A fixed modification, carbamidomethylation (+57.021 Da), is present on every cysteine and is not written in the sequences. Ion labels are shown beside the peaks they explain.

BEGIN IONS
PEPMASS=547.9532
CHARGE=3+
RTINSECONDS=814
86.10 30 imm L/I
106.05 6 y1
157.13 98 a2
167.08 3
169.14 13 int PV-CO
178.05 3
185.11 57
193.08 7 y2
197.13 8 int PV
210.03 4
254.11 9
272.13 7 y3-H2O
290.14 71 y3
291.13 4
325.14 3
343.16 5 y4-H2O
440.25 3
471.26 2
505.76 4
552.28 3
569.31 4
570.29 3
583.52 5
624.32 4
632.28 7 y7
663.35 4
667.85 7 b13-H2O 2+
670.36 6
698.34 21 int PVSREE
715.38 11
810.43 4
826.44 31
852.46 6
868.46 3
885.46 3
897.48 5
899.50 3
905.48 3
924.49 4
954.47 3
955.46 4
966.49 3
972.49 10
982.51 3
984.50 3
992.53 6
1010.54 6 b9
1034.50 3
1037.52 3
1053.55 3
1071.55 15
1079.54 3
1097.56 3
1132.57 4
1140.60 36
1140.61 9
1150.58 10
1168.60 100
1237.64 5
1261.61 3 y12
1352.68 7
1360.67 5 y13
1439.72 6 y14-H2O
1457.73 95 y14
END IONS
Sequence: AIPVSREEKPSSAPSS
Match probability: 90%
Chemical formula: C69H116N20O26 | Precursor error: +0.5 ppm | Bond coverage: 7 of 15 | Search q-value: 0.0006 | Organism: Bos taurus | Neutral mass: 1640.838 Da | Order not shown by the fragments: A1-I2, S5-K9, P10-A13

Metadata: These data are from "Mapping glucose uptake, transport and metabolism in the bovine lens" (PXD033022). The sample comes from Bos taurus. The study maps glucose uptake, transport and metabolism across regions of ex vivo cultured bovine lenses, using MALDI imaging of stable isotope-labelled glucose metabolites over incubation times. A gel-based proteomics arm detects glucose transporters (GLUTs) in micro-dissected epithelium and fibre cell regions of fresh lenses. Digestion enzyme: trypsin. Analysis was carried out on TripleTOF 5600.